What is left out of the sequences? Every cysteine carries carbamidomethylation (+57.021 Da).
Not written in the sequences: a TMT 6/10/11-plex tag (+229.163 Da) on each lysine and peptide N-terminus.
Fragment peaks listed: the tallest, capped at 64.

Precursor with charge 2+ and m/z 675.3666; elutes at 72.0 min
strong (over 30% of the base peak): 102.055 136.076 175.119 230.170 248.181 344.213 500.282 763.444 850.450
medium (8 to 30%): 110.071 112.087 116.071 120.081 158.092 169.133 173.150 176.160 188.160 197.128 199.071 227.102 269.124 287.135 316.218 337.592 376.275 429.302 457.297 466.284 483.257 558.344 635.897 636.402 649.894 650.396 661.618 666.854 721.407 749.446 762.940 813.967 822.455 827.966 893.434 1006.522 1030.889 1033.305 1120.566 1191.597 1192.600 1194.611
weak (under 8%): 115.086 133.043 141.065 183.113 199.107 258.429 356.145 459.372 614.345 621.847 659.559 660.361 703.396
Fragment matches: {"175.119": "y1", "500.282": "y4", "893.434": "y7", "1006.522": "y8", "344.213": "b1", "457.297": "b2", "558.344": "b3", "721.407": "b4", "850.450": "b5", "158.092": "y1-NH3", "287.135": "y2-NH3", "483.257": "y4-NH3", "703.396": "b4-H2O", "316.218": "a1", "429.302": "a2", "822.455": "a5", "666.854": "p-NH3²⁺", "102.055": "imm E", "112.087": "imm R-NH3", "136.076": "imm Y", "230.170": "intact tag"}
Best match: NLTYEPVER, 0.99
PTMs: only the fixed ones; Calculated mass: 1348.7190 Da; Precursor mass error: -0.2 ppm; Bonds covered: 6 of 8; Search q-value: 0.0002; Protein match: Protein Shroom3 (Shroom3, Q9QXN0); Taxon: Mus musculus

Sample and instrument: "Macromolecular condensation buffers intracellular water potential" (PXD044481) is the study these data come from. The origin of the sample is Mus musculus. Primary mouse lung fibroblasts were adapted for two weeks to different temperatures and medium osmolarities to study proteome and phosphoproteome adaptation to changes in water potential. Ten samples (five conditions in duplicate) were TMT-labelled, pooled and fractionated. The sample: material: primary lung fibroblasts; tmt channels: control, hypoosmotic, hyperosmotic, low temperature, high temperature (duplicates) mixed in one run. The peptides come from proteins digested with trypsin. Measured on Q Exactive (HCD).